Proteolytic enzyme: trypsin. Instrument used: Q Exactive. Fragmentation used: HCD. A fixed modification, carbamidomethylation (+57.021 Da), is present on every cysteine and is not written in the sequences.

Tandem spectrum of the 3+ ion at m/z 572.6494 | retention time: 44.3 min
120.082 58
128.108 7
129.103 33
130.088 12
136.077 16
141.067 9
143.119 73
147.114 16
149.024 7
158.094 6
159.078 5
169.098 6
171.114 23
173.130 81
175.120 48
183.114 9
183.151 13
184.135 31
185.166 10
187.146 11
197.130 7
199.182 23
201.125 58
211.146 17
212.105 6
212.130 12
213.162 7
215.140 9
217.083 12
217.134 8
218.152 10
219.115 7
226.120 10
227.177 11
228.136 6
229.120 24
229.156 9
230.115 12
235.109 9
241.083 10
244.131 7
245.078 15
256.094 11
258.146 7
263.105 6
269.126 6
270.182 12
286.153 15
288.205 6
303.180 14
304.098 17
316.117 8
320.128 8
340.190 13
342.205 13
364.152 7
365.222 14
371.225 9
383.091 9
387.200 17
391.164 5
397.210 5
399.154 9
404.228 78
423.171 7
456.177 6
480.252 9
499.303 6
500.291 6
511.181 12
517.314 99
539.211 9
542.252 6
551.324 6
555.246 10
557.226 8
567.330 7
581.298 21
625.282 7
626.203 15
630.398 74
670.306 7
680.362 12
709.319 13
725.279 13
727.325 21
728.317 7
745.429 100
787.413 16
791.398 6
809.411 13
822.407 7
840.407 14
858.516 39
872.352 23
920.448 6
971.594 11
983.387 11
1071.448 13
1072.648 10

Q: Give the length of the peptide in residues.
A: A total of 16 residues.

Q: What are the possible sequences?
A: GIGTDEATIIDIITQR
Match confidence: 99%
Could also be: -

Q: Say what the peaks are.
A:
- 745.43: y6
- 517.31: y4
- 404.23: y3
- 630.40: y5
- 143.12: a2
- 175.12: y1
- 858.52: y7
- 171.11: b2
- 727.33: b8-18
- 387.20: y3-17
- 286.15: y2-17
- 303.18: y2
- 342.21: int IID
- 971.59: y8
- 555.25: b6-18
- 1072.65: y9
- 316.12: int DEA
- 500.29: y4-17
- 158.09: y1-17
- 499.30: y4-18
- 228.14: b3

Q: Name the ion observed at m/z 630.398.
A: What appears at m/z 630.398 is y5, namely the last 5 residues (IITQR), charge 1+.

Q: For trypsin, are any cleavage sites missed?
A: Missed cleavages: none.

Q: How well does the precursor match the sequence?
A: The mass error is +9.5 ppm, as the calculated m/z is 572.6440.